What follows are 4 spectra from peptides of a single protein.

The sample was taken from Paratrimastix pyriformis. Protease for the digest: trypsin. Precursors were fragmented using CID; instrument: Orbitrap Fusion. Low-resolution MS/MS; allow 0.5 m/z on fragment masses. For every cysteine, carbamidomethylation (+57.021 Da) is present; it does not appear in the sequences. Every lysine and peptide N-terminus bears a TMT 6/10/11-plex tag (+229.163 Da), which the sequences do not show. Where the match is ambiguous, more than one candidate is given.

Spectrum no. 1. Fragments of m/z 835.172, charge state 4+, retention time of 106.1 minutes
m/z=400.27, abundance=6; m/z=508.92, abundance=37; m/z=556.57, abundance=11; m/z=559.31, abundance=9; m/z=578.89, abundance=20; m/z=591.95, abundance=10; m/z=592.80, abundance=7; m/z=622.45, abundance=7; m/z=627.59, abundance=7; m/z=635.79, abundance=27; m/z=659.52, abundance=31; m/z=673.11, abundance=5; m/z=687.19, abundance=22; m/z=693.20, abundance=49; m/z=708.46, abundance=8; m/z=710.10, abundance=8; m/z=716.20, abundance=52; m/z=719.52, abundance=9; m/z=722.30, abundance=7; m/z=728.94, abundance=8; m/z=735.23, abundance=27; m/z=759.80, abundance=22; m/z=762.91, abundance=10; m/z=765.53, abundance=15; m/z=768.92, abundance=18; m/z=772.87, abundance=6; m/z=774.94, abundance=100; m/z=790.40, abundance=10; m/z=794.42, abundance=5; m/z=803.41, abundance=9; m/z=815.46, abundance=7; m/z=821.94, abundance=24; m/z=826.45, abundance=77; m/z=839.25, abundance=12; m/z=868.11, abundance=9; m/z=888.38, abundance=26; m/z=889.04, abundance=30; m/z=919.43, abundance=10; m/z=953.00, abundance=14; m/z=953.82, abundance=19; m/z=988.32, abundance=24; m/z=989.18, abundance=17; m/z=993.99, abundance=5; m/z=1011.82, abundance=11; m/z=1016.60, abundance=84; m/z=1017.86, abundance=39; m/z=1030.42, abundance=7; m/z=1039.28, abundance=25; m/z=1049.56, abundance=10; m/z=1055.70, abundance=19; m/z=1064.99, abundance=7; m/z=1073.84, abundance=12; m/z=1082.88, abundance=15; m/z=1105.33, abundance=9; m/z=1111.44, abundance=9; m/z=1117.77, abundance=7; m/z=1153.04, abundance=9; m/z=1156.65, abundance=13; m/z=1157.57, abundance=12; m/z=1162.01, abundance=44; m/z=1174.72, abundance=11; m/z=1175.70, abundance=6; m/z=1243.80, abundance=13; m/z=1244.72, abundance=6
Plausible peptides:
1. QADALAAQLAAQHSAVEATSGTPEACAEALR	confident, 99%
Peaks accounted for: [(400.27, "b6++"), (508.92, "y9++"), (559.31, "y5"), (719.52, "y6 or y21+++"), (772.87, "y15-H2O++"), (790.40, "y7"), (803.41, "b14++"), (839.25, "b15++"), (888.38, "b16++"), (919.43, "y8"), (953.00, "b17++"), (1016.60, "y9"), (1039.28, "b19++"), (1082.88, "b20++"), (1111.44, "b21++ or b9"), (1117.77, "y10"), (1162.01, "b22++"), (1174.72, "y11"), (1175.70, "y11 isotope")]

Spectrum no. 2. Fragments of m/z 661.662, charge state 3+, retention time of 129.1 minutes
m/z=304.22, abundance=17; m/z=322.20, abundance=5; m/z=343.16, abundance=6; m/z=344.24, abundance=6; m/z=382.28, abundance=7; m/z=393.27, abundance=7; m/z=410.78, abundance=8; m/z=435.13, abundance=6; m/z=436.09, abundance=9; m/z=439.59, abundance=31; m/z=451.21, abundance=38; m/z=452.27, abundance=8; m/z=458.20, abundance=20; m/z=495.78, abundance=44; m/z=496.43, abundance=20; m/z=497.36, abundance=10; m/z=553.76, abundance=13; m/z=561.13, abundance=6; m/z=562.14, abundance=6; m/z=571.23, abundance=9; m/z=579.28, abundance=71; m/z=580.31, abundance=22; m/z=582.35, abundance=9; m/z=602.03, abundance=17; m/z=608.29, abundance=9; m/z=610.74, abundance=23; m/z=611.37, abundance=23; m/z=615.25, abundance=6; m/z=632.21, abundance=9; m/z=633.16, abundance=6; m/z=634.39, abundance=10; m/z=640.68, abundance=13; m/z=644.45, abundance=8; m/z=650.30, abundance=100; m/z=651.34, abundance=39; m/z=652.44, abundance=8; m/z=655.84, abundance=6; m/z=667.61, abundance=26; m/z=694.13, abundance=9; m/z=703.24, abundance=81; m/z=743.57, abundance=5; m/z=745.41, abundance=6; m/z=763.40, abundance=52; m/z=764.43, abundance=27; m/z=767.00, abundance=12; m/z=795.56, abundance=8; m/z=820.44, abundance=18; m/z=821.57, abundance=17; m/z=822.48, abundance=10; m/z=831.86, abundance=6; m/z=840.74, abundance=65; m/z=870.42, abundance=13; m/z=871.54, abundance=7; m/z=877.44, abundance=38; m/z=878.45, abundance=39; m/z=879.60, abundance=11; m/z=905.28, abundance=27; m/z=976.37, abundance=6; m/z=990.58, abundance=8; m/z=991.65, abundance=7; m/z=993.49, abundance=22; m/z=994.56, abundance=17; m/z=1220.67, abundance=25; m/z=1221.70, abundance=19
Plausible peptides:
1. FDSALGGLDDLAQM(+15.99)ER	confident, 99%
Peaks accounted for: [(304.22, "y2"), (410.78, "b6++"), (451.21, "y3"), (452.27, "y3 isotope"), (495.78, "b8++"), (553.76, "y9++ or b9++"), (579.28, "y4 or b3"), (582.35, "y10++"), (602.03, "b10-H2O++ or y11-H2O++"), (610.74, "y11++ or b10++"), (632.21, "y5-H2O or b4-H2O"), (650.30, "y5"), (651.34, "y5 isotope"), (655.84, "precursor-H2O+++"), (667.61, "b11++ or y12++"), (703.24, "y13++ or b12++"), (763.40, "y6 or b5"), (767.00, "b13++"), (820.44, "b6"), (840.74, "b14++"), (877.44, "b7"), (878.45, "y7"), (879.60, "y7 isotope"), (905.28, "b15++"), (976.37, "y8-NH3"), (990.58, "b8"), (993.49, "y8"), (994.56, "y8 isotope"), (1220.67, "y11 or b10")]

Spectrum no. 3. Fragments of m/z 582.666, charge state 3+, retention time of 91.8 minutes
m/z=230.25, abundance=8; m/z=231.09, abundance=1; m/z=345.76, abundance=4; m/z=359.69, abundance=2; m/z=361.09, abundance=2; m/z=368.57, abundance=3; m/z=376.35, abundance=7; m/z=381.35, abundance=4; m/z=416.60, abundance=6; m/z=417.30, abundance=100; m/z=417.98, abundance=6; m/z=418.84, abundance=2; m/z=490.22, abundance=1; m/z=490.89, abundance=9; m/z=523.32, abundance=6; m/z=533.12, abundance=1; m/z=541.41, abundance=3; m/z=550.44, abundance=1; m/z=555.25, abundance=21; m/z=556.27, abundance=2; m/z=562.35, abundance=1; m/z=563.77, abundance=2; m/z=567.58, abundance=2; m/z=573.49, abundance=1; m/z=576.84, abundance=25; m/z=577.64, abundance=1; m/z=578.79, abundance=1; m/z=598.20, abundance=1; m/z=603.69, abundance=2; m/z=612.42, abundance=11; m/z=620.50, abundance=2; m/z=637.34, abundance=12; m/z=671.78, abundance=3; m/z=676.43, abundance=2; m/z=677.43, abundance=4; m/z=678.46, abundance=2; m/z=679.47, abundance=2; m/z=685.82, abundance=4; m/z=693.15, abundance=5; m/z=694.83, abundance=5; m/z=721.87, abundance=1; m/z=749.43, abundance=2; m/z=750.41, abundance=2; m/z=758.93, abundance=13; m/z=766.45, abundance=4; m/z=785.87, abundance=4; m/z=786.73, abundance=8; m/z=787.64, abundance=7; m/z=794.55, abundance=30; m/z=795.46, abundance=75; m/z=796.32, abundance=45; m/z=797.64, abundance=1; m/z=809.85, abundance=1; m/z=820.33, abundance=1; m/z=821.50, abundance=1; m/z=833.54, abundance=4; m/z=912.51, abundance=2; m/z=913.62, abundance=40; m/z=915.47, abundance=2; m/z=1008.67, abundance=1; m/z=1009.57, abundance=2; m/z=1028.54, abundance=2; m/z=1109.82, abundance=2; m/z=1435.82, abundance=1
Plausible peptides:
1. MKDFENFK	confident, 99%
Peaks accounted for: [(359.69, "b2++"), (361.09, "b1"), (376.35, "y1"), (417.30, "b3++"), (490.89, "b4++"), (523.32, "y2"), (555.25, "b5++"), (576.84, "precursor-H2O+++"), (612.42, "b6++"), (637.34, "y3"), (685.82, "b7++"), (766.45, "y4"), (833.54, "b3"), (913.62, "y5"), (1028.54, "y6")]

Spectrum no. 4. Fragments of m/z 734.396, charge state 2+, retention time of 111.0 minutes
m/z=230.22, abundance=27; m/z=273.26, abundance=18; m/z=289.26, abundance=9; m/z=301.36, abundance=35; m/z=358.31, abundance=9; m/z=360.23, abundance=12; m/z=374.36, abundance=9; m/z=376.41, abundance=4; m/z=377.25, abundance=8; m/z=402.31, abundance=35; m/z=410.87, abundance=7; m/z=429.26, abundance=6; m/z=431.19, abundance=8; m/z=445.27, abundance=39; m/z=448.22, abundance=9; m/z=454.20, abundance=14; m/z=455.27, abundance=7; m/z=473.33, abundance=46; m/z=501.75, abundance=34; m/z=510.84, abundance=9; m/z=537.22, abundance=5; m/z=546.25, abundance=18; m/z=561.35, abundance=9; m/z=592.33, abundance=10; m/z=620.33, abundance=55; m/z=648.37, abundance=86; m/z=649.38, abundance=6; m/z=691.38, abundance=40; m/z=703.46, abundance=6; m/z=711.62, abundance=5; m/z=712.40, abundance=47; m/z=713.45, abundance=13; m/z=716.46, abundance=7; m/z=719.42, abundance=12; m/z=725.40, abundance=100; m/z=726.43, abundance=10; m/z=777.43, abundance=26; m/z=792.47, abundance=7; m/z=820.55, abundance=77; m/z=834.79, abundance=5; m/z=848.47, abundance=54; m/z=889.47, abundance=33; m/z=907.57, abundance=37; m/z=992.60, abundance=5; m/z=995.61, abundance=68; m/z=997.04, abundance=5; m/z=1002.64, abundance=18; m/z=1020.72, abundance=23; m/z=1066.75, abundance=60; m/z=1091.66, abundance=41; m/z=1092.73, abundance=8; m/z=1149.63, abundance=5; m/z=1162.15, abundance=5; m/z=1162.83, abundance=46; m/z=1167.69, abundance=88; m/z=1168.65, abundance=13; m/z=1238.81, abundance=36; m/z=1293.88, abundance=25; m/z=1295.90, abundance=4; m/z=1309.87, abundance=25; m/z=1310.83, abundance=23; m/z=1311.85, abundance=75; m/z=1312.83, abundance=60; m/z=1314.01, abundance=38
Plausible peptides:
1. ATAFAESLAAMR	confident, 99%
Peaks accounted for: [(273.26, "a1"), (289.26, "y2-NH3"), (301.36, "b1"), (360.23, "y3-NH3"), (374.36, "a2"), (377.25, "y3"), (402.31, "b2"), (431.19, "y4-NH3"), (445.27, "a3"), (448.22, "y4"), (473.33, "b3"), (561.35, "y5"), (592.33, "a4"), (620.33, "b4"), (648.37, "y6"), (649.38, "y6 isotope"), (691.38, "b5"), (725.40, "precursor-H2O++"), (777.43, "y7"), (792.47, "a6"), (820.55, "b6"), (848.47, "y8"), (889.47, "b7-H2O"), (907.57, "b7"), (992.60, "a8"), (995.61, "y9"), (1002.64, "b8-H2O"), (1020.72, "b8"), (1066.75, "y10"), (1091.66, "b9"), (1092.73, "b9 isotope"), (1149.63, "y11-H2O"), (1162.83, "b10"), (1167.69, "y11"), (1168.65, "y11 isotope"), (1293.88, "b11")]

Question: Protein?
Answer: Alpha-actinin A (PAPYR_10900, A0ABQ8U4V7).